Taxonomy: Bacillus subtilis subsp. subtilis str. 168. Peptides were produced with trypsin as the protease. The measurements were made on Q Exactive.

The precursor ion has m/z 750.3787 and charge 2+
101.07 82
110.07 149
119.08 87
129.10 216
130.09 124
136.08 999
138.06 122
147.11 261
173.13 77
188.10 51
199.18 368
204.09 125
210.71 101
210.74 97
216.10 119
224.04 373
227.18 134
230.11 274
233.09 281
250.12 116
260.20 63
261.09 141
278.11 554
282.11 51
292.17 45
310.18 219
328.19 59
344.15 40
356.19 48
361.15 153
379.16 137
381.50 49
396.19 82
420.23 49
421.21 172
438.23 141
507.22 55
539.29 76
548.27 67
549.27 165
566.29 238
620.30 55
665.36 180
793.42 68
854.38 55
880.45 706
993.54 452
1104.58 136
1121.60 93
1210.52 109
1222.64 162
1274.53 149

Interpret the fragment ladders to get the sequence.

For the precursor at m/z 750.3787 in charge state 2+, the neutral mass is 1498.743 Da.

y series read C-terminus first; origin at water plus a proton (19.018):
y1 147.11: +128.09 = K
y2 310.18: +163.07 = Y
y3 438.23: +128.05 = Q
y4 566.29: +128.06 = Q
y5 665.36: +99.07 = V
y6 793.42: +128.06 = Q
y7 880.45: +87.03 = S
y8 993.54: +113.09 = L/I
y9 1121.60: +128.06 = Q
y10 1222.64: +101.04 = T
Interval from the last y ion to the full peptide (MH+): 277.11 = possibly N + Y

Series: b; read from: N-terminus; start: a proton (1.007):
b2 278.11: +277.10 = possibly N + Y
b3 379.16: +101.05 = T
b4 507.22: +128.06 = Q
b5 620.30: +113.08 = L/I

The steps fix <gap 277.10>TQLSQVQQYK, where a mass stands for residues that they leave open. Read L as L or I.

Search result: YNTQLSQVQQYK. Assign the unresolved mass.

YN accounts for the 277.10 gap (calc. 277.106).
Peptide mass: 1498.742 Da (calculated).

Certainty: 99%
Fragment annotation:
  101.07 immonium Q
  129.10 y1-H2O
  130.09 y1-NH3
  136.08 immonium Y
  147.11 y1
  188.10 int. NT-CO
  216.10 int. NT
  230.11 int. TQ
  250.12 a2
  261.09 b2-NH3
  278.11 b2
  310.18 y2
  356.19 int. QVQ
  361.15 b3-H2O
  379.16 b3
  421.21 y3-NH3
  438.23 y3
  507.22 b4
  549.27 y4-NH3
  566.29 y4
  620.30 b5
  665.36 y5
  793.42 y6
  880.45 y7
  993.54 y8
  1104.58 y9-NH3
  1121.60 y9
  1222.64 y10